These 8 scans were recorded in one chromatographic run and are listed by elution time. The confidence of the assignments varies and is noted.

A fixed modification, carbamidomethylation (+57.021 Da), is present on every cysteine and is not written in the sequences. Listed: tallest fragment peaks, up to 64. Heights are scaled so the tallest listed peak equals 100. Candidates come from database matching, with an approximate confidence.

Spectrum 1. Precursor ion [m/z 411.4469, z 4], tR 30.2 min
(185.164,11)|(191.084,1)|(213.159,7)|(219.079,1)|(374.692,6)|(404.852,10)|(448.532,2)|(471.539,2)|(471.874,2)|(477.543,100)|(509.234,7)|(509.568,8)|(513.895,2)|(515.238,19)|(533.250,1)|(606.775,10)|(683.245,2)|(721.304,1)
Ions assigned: 477.543 -> y12 3+, 515.238 -> y13 3+, 185.164 -> a2, 404.852 -> y10 3+, 606.775 -> y10 2+, 213.159 -> b2, 374.692 -> y6 2+, 448.532 -> y11 3+, 533.250 -> y4, 191.084 -> SM-CO internal, 219.079 -> SM internal
Candidate sequences: {"VLSMPHDDSKPCTR": 0.90}

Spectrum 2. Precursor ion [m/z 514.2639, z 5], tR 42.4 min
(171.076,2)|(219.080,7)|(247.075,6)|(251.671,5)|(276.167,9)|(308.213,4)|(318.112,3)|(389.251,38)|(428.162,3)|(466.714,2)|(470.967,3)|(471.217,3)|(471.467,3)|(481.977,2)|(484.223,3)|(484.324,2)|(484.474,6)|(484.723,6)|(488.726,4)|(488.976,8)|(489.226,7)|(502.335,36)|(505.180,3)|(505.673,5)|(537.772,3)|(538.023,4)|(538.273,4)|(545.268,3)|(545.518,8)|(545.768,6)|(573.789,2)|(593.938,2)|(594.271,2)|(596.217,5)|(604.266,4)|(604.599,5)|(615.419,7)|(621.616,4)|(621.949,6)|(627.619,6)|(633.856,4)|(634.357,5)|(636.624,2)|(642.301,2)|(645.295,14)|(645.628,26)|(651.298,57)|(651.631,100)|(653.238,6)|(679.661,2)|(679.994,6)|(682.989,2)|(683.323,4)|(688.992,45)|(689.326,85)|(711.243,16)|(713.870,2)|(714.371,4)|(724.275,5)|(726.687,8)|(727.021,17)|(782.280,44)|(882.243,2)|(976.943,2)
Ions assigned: 651.631 -> b16 3+ 13C, 689.326 -> b17 3+ 13C, 651.298 -> b16 3+, 688.992 -> b17 3+, 389.251 -> y3, 502.335 -> y4, 727.021 -> b18 3+ 13C, 276.167 -> y2, 726.687 -> b18 3+, 615.419 -> y5, 627.619 -> b15 3+, 251.671 -> y4 2+, 308.213 -> y5 2+, 594.271 -> b14 3+ 13C, 484.324 -> y4-H2O, 593.938 -> b14 3+
Candidate sequences: {"RFNQPSDRHPEHYDTAILLTR at M+1": 0.40, "something unlisted": 0.60}

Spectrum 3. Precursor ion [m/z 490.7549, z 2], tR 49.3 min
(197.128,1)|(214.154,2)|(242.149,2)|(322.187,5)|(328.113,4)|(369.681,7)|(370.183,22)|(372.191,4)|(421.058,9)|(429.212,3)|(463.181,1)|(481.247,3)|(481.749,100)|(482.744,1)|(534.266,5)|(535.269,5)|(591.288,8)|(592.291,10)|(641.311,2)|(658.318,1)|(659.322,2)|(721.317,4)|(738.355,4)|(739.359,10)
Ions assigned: 481.749 -> precursor-H2O 2+ 13C, 370.183 -> y6 2+ 13C, 592.291 -> y5 13C, 739.359 -> y6 13C, 591.288 -> y5, 369.681 -> y6 2+, 535.269 -> y4 13C, 322.187 -> y2, 534.266 -> y4, 372.191 -> b3-NH3, 738.355 -> y6, 481.247 -> precursor-H2O 2+, 429.212 -> b4-NH3, 659.322 -> b6 13C, 242.149 -> b2, 214.154 -> a2, 658.318 -> b6
Candidate sequences: {"QIFGPDFR at M+1": 0.98}

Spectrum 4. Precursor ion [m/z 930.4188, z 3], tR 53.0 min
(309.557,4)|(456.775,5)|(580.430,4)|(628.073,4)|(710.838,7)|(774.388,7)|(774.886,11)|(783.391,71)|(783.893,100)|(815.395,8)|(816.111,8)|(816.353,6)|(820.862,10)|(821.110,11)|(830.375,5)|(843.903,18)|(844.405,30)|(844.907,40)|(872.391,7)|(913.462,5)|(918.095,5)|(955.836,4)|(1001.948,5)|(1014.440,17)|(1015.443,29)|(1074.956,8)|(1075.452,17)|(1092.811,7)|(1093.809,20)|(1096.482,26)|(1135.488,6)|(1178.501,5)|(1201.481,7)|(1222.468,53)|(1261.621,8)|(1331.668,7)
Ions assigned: -
Candidate sequences: no peptide assigned

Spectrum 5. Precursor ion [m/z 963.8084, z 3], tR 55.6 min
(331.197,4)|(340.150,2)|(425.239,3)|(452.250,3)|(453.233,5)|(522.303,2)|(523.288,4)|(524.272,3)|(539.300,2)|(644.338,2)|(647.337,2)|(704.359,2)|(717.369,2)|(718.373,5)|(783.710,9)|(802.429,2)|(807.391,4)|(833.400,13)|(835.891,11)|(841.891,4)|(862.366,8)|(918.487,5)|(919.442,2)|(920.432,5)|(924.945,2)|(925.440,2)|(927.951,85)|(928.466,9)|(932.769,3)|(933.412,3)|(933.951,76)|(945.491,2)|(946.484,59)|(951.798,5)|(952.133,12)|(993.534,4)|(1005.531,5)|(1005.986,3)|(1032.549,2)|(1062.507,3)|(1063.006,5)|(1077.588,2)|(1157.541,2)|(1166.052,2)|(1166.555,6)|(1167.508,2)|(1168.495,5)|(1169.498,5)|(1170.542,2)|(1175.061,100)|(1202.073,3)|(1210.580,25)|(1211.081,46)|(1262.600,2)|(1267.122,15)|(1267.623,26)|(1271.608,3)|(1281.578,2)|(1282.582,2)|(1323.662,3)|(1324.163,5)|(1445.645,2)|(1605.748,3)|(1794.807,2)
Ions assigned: 1175.061 -> y21 2+, 1211.081 -> y22 2+ 13C, 1267.623 -> y23 2+ 13C, 1210.580 -> y22 2+, 1267.122 -> y23 2+, 833.400 -> y14 2+, 1166.555 -> y21-NH3 2+, 453.233 -> b4-NH3, 1324.163 -> y24 2+ 13C, 920.432 -> y16 2+, 1063.006 -> y19 2+ 13C, 331.197 -> y3, 523.288 -> b5-H2O, 524.272 -> b5-NH3, 1271.608 -> b23-NH3 2+, 1202.073 -> y22-NH3 2+, 452.250 -> b4-H2O, 1062.507 -> y19 2+, 1323.662 -> y24 2+, 1032.549 -> b10-H2O, 802.429 -> y7, 1077.588 -> y9, 704.359 -> y12 2+, 1794.807 -> b17-H2O, 340.150 -> b3-NH3, 1166.052 -> y21-H2O 2+, 539.300 -> y9 2+
Candidate sequences: {"QN[Deamidated]LLAPQNAVSSEETNDFKQETLPSK": 0.85, "something unlisted": 0.15}

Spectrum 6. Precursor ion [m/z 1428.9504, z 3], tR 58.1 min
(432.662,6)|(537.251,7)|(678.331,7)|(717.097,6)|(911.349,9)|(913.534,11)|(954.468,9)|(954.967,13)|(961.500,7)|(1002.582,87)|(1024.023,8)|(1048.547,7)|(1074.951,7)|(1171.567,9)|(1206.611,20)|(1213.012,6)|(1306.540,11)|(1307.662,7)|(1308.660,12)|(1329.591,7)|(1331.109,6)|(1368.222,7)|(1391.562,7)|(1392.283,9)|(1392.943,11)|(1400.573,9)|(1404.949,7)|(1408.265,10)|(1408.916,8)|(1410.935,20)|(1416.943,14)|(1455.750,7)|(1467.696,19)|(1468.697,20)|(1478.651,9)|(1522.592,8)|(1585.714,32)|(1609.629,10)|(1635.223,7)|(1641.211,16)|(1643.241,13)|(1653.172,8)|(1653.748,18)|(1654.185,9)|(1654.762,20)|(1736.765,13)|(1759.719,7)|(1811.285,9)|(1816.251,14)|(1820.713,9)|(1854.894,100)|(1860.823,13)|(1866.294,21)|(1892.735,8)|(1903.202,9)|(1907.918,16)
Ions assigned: 1654.762 -> y15 13C, 1206.611 -> y12, 1468.697 -> y14 13C, 1467.696 -> y14, 1653.748 -> y15, 1308.660 -> y13 13C, 1306.540 -> b23-NH3 2+, 1820.713 -> b15-NH3, 1048.547 -> y10, 1307.662 -> y13, 961.500 -> y9
Candidate sequences: {"QCQFTFGEDSKHCPDAASTCSTLWCTGTSGGVLVCQTK at M+3": 0.55, "something unlisted": 0.45}

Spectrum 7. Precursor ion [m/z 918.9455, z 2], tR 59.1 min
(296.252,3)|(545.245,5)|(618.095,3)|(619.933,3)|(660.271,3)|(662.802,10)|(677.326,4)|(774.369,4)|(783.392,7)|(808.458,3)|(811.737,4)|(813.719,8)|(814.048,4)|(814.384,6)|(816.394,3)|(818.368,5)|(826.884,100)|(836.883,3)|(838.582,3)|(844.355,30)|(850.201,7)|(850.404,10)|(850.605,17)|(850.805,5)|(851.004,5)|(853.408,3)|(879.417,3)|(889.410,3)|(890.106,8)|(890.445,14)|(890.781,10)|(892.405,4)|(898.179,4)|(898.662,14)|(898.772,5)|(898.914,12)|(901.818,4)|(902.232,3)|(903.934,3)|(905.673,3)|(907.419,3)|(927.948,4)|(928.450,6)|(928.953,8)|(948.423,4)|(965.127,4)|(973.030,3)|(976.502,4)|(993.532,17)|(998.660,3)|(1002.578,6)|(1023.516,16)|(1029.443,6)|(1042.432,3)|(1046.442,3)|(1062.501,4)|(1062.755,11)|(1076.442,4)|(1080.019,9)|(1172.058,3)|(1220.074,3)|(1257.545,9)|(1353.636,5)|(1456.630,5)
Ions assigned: 826.884 -> y15 2+, 844.355 -> y7, 993.532 -> b10, 1257.545 -> y11, 1029.443 -> y9, 545.245 -> y4, 818.368 -> y15-NH3 2+, 1456.630 -> y13, 976.502 -> b10-NH3, 808.458 -> b8, 660.271 -> y5
Candidate sequences: {"AIPVAQDLNAPSDWD[Dehydrated]SR": 0.20, "AIPVAQDLNAPSDWDS[Dehydrated]R": 0.15, "something unlisted": 0.65}

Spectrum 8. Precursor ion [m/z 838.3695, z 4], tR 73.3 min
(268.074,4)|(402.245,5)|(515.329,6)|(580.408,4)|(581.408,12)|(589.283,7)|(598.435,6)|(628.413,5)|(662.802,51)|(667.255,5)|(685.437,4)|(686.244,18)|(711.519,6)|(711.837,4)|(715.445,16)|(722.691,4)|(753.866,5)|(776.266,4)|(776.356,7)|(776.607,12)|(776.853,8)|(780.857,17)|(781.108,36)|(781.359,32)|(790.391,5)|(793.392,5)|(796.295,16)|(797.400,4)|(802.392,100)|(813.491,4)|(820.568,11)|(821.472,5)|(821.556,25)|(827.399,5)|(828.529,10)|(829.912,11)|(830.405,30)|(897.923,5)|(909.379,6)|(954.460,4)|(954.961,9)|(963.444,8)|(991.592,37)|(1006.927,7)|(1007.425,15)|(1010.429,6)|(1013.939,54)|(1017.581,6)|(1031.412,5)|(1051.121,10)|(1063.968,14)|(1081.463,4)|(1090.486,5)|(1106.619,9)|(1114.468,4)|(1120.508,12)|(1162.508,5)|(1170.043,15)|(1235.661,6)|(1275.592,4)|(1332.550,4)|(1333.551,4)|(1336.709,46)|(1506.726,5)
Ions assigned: -
Candidate sequences: no confident match

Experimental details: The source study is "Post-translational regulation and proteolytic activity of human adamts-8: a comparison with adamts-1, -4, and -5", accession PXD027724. The sample was prepared from Homo sapiens. The study characterises the regulation and substrates of the secreted protease ADAMTS8 and compares it with ADAMTS1, 4 and 5. Recombinant osteopontin was digested in vitro with purified ADAMTS8 for 2 h or 24 h, and the cleavage products were analysed by LC-MS/MS to map cleavage sites using semi-tryptic peptides. Conditions of this sample: material: recombinant osteopontin in vitro digest; treatment: ADAMTS8 digestion. Digest: trypsin. Instrument = Orbitrap Fusion Lumos; fragmentation = CID.